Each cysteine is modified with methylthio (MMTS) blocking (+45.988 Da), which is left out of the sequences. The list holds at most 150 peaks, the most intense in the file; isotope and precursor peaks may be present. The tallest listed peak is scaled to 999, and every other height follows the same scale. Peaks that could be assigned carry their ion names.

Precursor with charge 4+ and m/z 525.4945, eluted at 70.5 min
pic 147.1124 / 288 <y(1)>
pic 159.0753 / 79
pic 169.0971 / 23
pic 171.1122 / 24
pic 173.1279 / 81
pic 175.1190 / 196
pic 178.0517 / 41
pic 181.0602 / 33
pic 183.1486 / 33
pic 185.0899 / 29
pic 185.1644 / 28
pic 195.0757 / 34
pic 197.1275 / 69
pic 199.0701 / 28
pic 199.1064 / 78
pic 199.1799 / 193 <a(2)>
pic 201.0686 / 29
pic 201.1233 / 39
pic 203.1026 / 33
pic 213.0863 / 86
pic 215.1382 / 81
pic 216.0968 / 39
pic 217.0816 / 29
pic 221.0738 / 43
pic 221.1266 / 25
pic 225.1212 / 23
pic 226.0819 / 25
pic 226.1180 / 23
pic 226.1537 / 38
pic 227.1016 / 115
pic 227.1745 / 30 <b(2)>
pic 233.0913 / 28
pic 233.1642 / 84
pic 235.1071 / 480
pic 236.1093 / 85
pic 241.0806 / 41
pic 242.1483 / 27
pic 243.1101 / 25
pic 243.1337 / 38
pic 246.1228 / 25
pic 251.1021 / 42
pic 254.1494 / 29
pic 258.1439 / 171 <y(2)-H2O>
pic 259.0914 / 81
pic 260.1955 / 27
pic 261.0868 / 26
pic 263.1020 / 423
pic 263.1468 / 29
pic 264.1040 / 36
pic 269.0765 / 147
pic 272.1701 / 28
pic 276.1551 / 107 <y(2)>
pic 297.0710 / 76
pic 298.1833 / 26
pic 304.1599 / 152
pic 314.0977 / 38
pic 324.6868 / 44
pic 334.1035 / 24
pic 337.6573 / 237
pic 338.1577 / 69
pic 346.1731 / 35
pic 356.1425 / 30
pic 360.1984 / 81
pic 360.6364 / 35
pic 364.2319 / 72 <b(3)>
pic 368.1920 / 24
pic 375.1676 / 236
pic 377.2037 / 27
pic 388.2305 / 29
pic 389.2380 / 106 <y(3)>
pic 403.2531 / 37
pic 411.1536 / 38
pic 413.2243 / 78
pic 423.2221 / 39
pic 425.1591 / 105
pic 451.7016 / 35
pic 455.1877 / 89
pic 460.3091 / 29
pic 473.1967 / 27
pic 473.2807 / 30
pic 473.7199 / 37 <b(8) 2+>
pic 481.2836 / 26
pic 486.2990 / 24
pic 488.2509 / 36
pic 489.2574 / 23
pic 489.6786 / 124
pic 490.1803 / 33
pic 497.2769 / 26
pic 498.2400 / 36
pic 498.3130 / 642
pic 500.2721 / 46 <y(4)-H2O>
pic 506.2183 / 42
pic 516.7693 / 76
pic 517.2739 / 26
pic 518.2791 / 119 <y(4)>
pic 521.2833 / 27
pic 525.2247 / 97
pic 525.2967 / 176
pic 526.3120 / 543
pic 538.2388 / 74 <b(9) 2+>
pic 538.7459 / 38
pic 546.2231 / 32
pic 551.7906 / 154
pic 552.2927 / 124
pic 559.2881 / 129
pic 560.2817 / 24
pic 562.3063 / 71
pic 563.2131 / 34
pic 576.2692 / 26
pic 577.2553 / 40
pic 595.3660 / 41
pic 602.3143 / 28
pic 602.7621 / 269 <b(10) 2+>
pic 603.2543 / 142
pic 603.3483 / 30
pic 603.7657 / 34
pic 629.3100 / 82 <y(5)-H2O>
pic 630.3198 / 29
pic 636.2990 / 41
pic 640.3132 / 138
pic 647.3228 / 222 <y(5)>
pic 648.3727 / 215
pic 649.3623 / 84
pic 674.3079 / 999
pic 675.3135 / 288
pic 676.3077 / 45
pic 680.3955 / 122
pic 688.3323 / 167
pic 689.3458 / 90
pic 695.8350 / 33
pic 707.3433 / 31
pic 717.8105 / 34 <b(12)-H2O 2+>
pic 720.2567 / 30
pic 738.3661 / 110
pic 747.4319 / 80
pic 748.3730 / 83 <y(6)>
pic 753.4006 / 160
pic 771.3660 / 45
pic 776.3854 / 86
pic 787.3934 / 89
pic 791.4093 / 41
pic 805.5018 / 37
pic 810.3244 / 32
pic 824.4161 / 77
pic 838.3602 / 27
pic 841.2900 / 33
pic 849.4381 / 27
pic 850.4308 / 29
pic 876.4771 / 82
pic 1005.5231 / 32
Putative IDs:
1. LIHSNEHDEEFTEEIEK, 99%
PTMs: none
Theoretical neutral mass: 2097.9491 Da
Precursor mass error: -0.1 ppm
Backbone bonds with an ion: 11 of 16
Source protein: Uncharacterized protein YMR209C (YMR209C, Q03648)
Species: Saccharomyces cerevisiae
Measured neutral mass: 2097.949 Da

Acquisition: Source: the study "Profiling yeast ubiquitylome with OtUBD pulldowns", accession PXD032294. This one is from Saccharomyces cerevisiae. Experimental condition: material: whole cell lysate, affinity pulldown eluate; medium: YPD; time: mid-exponential phase. Digestion: trypsin. For these measurements the instrument was Q Exactive.